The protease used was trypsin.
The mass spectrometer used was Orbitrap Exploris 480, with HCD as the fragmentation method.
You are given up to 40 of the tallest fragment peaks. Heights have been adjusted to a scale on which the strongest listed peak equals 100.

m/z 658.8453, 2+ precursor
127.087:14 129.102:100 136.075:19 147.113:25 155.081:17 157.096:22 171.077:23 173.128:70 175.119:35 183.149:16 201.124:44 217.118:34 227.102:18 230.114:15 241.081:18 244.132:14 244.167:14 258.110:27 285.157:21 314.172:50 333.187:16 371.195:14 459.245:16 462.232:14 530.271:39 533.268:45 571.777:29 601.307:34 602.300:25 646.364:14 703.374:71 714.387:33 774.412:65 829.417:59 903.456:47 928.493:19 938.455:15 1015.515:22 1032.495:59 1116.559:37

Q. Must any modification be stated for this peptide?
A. Modifications to report: none.

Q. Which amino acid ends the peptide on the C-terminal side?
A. Arginine (R).

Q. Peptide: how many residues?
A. Peptide length = 13 residues.

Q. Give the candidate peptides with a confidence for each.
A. TVTSVDIAPNSGR (high, 99%)

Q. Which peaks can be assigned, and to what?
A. 175.119: y1 | 530.271: y5 | 601.307: y6 | 714.387: y7 | 829.417: y8 | 928.493: y9 | 1015.515: y10 | 1116.559: y11 | 201.124: b2 | 371.195: b4-H2O | 173.128: a2
Apparently also in the isolation window: GVQEEAGLAETGR/2 at m/z 658.83, with 157.096: b2 | 285.157: b3 | 333.187: y3 | 462.232: y4 | 533.268: y5 | 703.374: y7 | 774.412: y8 | 903.456: y9 | 1032.495: y10